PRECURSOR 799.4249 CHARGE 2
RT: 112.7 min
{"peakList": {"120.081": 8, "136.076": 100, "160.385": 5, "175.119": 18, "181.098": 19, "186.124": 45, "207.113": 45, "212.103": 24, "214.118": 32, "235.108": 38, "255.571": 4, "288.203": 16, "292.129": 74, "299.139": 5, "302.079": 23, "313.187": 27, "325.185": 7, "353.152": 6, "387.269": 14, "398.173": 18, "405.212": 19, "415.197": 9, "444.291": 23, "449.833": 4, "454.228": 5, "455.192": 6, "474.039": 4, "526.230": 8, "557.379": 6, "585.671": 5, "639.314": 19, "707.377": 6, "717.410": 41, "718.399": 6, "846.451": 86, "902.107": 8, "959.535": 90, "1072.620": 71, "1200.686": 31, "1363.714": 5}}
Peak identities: 175.119 (y1 +R) | 288.203 (y2 +I) | 387.269 (y3 +V) | 444.291 (y4 +G) | 557.379 (y5 +L) | 717.410 (y6 +C[+57.0215]) | 846.451 (y7 +E) | 959.535 (y8 +L) | 1072.620 (y9 +L) | 1200.686 (y10 +Q) | 235.108 (b2 +AY) | 398.173 (b3 +Y) | 526.230 (b4 +Q) | 639.314 (b5 +L) | 207.113 (a2) | 292.129 (internal-YQ) | 405.212 (internal-YQL) | 455.192 (internal-YYQ) | 136.076 (imm Y)
Proposed peptides:
1. AYYQLLEC[+57.0215]LGVIR (99%)
Mods: carbamidomethylation on C8 | Monoisotopic mass: 1596.8334 Da | Matched intensity: 74% | Bonds covered: 11 of 12 | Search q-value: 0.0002 | Protein match: Sialyltransferase-like protein 1 (SIA1, Q8VZJ0) | Residues whose order the peaks leave open: A1-Y2

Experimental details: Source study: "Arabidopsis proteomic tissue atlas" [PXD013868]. The sample material stems from Arabidopsis thaliana. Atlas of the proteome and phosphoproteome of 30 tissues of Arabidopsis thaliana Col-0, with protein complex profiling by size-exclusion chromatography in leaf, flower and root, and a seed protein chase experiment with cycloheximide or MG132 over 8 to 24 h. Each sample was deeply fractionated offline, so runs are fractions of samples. Experimental condition: strain: Columbia-0; genotype: wild type. Cleavage enzyme: trypsin. Setup: Q Exactive HF, HCD.